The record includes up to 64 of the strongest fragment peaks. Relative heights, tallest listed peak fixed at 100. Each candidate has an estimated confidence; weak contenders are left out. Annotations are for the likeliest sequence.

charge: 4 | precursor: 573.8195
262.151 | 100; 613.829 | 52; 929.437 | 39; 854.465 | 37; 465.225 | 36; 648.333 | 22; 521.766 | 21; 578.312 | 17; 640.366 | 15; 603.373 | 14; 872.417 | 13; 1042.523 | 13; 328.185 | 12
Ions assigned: y2 +SR 262.151; y6 648.333; y8 +SH 872.417; y9 +G 929.437; y9^2 465.225; y10 +L 1042.523; y10^2 521.766; y11^2 +L 578.312; y12^2 +A 613.829; b6 640.366; b8 +VD 854.465; DIV internal 328.185
Call: LQGLDIVDLVALLGSHTIGDSR, good
Chemical formula: C100H170N28O33
Error: +0.2 ppm
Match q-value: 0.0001

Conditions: Digestion of the proteins employed trypsin. Analysis was carried out on Q Exactive.